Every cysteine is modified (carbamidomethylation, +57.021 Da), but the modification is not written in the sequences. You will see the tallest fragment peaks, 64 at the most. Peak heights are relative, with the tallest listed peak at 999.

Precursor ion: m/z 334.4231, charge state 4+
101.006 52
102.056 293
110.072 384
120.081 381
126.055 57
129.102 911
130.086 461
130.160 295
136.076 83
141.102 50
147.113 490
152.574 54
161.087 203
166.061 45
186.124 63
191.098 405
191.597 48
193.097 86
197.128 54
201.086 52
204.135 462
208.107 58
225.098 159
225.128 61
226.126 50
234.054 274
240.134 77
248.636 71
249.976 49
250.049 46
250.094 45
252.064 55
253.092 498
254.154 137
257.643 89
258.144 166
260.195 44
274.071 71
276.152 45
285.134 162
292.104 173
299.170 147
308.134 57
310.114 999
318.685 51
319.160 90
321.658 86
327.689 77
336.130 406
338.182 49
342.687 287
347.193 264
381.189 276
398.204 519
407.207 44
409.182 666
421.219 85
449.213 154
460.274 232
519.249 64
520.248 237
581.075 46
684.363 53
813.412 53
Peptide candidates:
* DHGVLESHLAEK - 99%
Modified residues: none | Formula: C57H91N17O20 | Monoisotopic mass: 1333.6626 Da | Error: +0.5 ppm | Matched intensity: 59% | Protein match: Soluble calcium-activated nucleotidase 1 (CANT1, Q8WVQ1) | Species: Homo sapiens
Fragment annotation: y1 = 147.113, y2 = 276.152, y3 = 347.193, y4 = 460.274, y5²⁺ = 299.170, y6 = 684.363, y6²⁺ = 342.687, y7 = 813.412, y7²⁺ = 407.207, b2 = 253.092, b3 = 310.114, b4 = 409.182, y1-H2O = 129.102, y1-NH3 = 130.086, y2-H2O = 258.144, y7-H2O²⁺ = 398.204, b3-H2O = 292.104, a2 = 225.098, a4 = 381.189, int. AE = 201.086, int. SHL = 338.182, immonium E = 102.056, immonium H = 110.072

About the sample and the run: Sample organism: Homo sapiens. Sample details: material: colorectal tissue, microdissected cells (FFPE); clinical group: cancer. Digest: trypsin. Dissociation method: HCD.